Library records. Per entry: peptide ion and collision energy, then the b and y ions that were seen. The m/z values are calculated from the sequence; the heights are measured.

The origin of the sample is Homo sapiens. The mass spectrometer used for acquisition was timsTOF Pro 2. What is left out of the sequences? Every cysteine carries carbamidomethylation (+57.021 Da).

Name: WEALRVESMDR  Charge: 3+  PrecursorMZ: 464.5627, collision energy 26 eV
290.1459 23 y2
421.1864 12 y3
446.7189 21 y7^2
503.2609 28 y8^2
508.2184 23 y4
538.7795 100 y9^2
603.3008 67 y10^2
637.2610 15 y5
736.3294 18 y6

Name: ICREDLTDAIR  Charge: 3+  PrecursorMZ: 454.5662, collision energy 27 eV
359.2401 100 y3
474.2671 64 y4
575.3148 100 y5
624.8037 91 y10^2
674.2927 87 b5
787.3767 14 b6
803.4258 73 y7
888.4244 29 b7

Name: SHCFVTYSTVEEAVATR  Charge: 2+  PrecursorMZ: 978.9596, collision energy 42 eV
225.0982 74 b2
276.1666 57 y2
347.2037 28 y3
385.1289 52 b3
446.2722 73 y4
517.3093 67 y5
532.1973 51 b4
631.2657 77 b5
646.3519 84 y6
732.3134 12 b6
775.3945 100 y7
874.4629 70 y8
895.3767 32 b7
975.5106 58 y9
982.4088 61 b8
1062.5426 11 y10
1225.6060 32 y11
1311.5674 11 b11
1326.6536 65 y12
1425.7220 25 y13
1572.7904 30 y14
1610.7156 15 b14
1681.7527 26 b15

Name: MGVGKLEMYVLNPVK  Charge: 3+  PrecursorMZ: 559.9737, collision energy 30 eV
189.0692 95 b2
343.2340 100 y3
423.7142 12 b8^2
457.2769 66 y4
473.2541 32 b5
570.3610 100 y5
586.3381 56 b6
667.3810 58 y11^2
669.4294 85 y6
695.8918 82 y12^2
715.3807 75 b7
716.8700 11 b13^2
832.4927 53 y7
846.4212 57 b8
963.5332 39 y8
1009.4846 64 b9
1092.5758 11 y9
1108.5530 32 b10
1205.6599 14 y10
1489.8447 33 y13

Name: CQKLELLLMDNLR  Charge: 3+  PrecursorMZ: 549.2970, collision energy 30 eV
265.6414 41 b4^2
288.2030 40 y2
289.0965 34 b2
402.2459 80 y3
517.2729 73 y4
530.2755 28 b4
615.3497 39 y10^2
648.3134 100 y5
659.3181 32 b5
761.3975 72 y6
772.4022 50 b6
874.4815 19 y7
885.4863 19 b7
987.5656 58 y8

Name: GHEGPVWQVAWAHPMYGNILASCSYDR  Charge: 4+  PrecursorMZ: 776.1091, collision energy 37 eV
195.0876 27 b2
290.1459 15 y2
324.1302 33 b3
350.6396 40 y5^2
381.1517 24 b4
394.1556 30 y6^2
446.2090 15 b8^2
453.2092 18 y3
478.2045 5 b5
486.2162 29 y8^2
495.7432 22 b9^2
531.2618 12 b10^2
540.2413 74 y4
577.2729 5 b6
700.2719 40 y5
763.3522 18 b7
787.3040 55 y6
842.3961 12 b15^2
858.3411 100 y7
891.4108 20 b8
892.3982 9 y15^2
923.9277 24 b16^2
952.4385 22 b17^2
971.4251 22 y8
1009.4600 37 b18^2
1061.5164 9 b10
1066.0020 23 b19^2
1106.0092 44 y19^2
1122.5441 22 b20^2
1158.0626 12 b21^2
1201.5786 7 b22^2
1255.5736 13 y11
1318.6327 16 b12
1455.6917 11 b13

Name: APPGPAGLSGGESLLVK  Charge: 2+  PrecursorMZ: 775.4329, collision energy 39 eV
323.1714 66 b4
359.2653 27 y3
420.2242 100 b5
491.2613 19 b6
559.3813 8 y5
661.3668 44 b8
748.3988 36 b9
802.4669 18 y8
862.4418 9 b11
889.4989 40 y9
1002.5830 20 y10
1059.6045 39 y11
1078.5164 8 b13
1130.6416 33 y12
1191.6005 9 b14
1227.6943 41 y13
1284.7158 20 y14
1304.6844 8 b15
1381.7686 78 y15
1403.7529 34 b16

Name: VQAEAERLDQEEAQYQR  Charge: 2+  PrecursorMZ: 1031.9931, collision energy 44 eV
303.1775 100 y2
466.2408 81 y3
665.3365 25 y5
1012.5058 42 b9
1051.4803 67 y8
1166.5072 56 y9

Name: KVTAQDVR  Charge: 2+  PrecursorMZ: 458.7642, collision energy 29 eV
175.1190 6 y1
228.1707 4 b2
274.1874 50 y2
329.2183 5 b3
389.2143 8 y3
400.2554 5 b4
517.2729 16 y4
528.3140 3 b5
588.3100 29 y5
643.3409 8 b6
689.3577 100 y6
742.4094 2 b7
788.4261 42 y7

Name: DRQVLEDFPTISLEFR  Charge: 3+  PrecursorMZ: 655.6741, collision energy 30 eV
322.1874 13 y2
564.3140 29 y4
612.3464 54 b5
651.3461 12 y5
856.4159 77 b7
865.4778 28 y7
962.5306 100 y8
1003.4843 66 b8

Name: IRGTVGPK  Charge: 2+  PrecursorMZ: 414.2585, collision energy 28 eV
244.1656 61 y2
301.1870 50 y3
327.2139 100 b3
400.2554 22 y4
428.2616 45 b4
558.3246 82 y6
584.3515 71 b6
714.4257 26 y7

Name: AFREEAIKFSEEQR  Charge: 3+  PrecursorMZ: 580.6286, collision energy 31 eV
303.1775 15 y2
352.6718 12 b6^2
398.1852 13 y6^2
432.2201 39 y3
462.2327 23 y7^2
473.2613 19 b8^2
546.7955 30 b9^2
561.2627 12 y4
590.3115 24 b10^2
633.2991 35 b5
648.2947 56 y5
704.3362 100 b6
719.3541 38 b12^2
795.3632 66 y6
817.4203 19 b7
923.4581 9 y7
945.5153 18 b8

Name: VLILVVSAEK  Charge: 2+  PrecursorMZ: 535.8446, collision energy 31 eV
213.1598 44 b2
276.1554 16 y2
326.2438 60 b3
434.2245 51 y4
533.2930 100 y5
538.3963 26 b5
632.3614 45 y6
745.4454 39 y7
858.5295 53 y8
971.6136 12 y9